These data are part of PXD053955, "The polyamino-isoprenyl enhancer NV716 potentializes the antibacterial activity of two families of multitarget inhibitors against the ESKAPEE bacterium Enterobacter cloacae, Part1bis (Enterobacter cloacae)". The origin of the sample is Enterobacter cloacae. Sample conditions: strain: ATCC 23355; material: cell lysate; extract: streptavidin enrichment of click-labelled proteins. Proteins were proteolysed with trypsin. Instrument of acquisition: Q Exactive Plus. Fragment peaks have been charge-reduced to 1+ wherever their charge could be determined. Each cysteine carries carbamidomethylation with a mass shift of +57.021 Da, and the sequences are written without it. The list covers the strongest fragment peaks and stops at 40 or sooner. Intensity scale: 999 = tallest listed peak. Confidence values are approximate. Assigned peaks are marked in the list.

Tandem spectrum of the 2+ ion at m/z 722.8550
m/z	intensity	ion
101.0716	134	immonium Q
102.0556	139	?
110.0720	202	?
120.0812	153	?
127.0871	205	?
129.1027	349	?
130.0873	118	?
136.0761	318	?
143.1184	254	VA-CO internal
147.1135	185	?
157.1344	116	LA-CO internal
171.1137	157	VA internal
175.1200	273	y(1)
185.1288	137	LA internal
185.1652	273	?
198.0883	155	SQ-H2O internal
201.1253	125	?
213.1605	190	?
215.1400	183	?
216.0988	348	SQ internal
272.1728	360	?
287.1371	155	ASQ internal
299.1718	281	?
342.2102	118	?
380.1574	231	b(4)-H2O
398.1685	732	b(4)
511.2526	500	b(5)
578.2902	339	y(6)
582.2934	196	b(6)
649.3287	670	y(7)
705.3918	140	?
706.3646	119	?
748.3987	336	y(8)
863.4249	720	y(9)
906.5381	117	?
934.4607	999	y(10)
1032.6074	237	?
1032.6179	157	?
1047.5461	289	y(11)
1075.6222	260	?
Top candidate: [Gln->pyro-Glu]-QASQLADVASGTASR [high]
Modified residues: cyclisation to pyroglutamate on the N-terminus; Molecular formula: C58H97N19O24; Mass error: +0.0 ppm; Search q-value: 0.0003; From protein: Tar ligand binding domain-containing protein (HWQ14_08770, A0A7H8UEC8); Organism: Enterobacter cloacae; Measured neutral mass: 1443.695 Da; Residues the ladder does not order: Q1-Q4, S10-S14